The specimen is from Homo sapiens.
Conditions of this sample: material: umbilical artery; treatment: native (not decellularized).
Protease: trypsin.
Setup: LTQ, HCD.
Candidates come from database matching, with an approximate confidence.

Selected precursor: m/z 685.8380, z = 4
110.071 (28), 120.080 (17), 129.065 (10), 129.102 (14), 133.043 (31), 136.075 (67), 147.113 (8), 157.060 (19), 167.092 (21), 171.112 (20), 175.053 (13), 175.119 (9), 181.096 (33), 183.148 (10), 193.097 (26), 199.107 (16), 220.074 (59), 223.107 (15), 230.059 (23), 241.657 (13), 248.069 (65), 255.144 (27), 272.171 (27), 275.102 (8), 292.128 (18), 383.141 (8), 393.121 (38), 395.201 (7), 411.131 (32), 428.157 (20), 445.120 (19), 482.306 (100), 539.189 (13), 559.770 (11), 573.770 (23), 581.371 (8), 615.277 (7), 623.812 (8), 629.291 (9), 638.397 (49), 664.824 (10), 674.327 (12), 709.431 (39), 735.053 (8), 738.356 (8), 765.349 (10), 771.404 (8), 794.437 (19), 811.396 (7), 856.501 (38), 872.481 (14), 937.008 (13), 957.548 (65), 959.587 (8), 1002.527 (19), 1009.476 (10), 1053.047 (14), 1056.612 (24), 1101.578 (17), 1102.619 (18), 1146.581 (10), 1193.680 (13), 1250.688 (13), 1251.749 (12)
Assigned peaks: 175.119 = y1, 272.171 = y2, 482.306 = y4, 241.657 = y4^2+, 581.371 = y5, 638.397 = y6, 709.431 = y7, 856.501 = y8, 957.548 = y9, 1056.612 = y10, 1193.680 = y11, 794.437 = y14^2+, 872.481 = y16^2+, 937.008 = y17^2+, 1002.527 = y18^2+, 1053.047 = y19^2+, 1101.578 = y20^2+, 248.069 = b2, 411.131 = b3, 539.189 = b4, 255.144 = y2-NH3, 230.059 = b2-H2O, 393.121 = b3-H2O, 133.043 = a1, 220.074 = a2, 383.141 = a3, 129.065 = int(AG), 171.112 = int(PT-CO), 181.096 = int(PT-H2O), 199.107 = int(PT), 292.128 = int(YQ), 395.201 = int(VH[+57.0215]T), 615.277 = int(PTMEGV), 110.071 = immonium H, 120.080 = immonium F, 136.075 = immonium Y
Assignment: C[+57.0215]SYQPTMEGVH[+57.0215]TVHVTFAGVPIPR (40%); else C[+57.0215]SYQPTMEGVHTVH[+57.0215]VTFAGVPIPR (30%)
Positional isomers that this scan does not fully resolve.